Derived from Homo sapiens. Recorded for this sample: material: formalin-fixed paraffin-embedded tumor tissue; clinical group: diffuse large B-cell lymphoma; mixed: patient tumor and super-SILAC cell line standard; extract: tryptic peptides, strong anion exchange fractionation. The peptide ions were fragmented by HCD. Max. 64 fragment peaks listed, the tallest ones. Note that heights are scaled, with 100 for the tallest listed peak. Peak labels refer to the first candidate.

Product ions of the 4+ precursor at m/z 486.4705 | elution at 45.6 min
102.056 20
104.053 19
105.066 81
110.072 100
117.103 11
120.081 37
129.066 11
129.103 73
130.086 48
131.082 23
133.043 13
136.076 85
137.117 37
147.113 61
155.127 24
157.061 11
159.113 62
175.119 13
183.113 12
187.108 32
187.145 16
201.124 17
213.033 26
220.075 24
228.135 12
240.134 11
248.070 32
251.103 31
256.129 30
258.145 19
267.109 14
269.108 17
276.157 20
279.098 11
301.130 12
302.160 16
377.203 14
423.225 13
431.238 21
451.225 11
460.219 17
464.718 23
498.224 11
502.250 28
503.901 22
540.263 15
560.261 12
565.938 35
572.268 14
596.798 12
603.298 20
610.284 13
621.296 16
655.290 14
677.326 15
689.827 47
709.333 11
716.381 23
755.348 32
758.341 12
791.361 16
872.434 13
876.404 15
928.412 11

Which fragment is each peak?
147.113 y1 +K; 276.157 y2 +Q[Deamidated]; 377.203 y3 +T; 540.263 y4 +Y; 677.326 y5 +H; 791.361 y6 +N; 928.412 y7 +H; 464.718 y7^2+; 621.296 y10^2+ +EAL; 689.827 y11^2+ +H; 460.219 y11^3+; 755.348 y12^2+ +M; 503.901 y12^3+; 565.938 y14^3+ +SV; 248.070 b2 +SC[Carbamidomethyl]; 129.103 y1-H2O; 130.086 y1-NH3; 258.145 y2-H2O; 220.075 a2; 159.113 int. SV-CO; 187.108 int. SV; 267.109 int. HE; 269.108 int. MH; 301.130 int. HY; 502.250 int. LHNH; 102.056 immonium E; 104.053 immonium M; 110.072 immonium H; 133.043 immonium C(cam); 136.076 immonium Y

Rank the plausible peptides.
1. SC[Carbamidomethyl]SVMHEALHNHYTQ[Deamidated]K (secure)

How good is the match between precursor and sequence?
Calc. m/z 486.4688, error +3.5 ppm.

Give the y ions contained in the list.
y1, y2, y3, y4, y5, y6, y7, y10, y11, y12 and y14.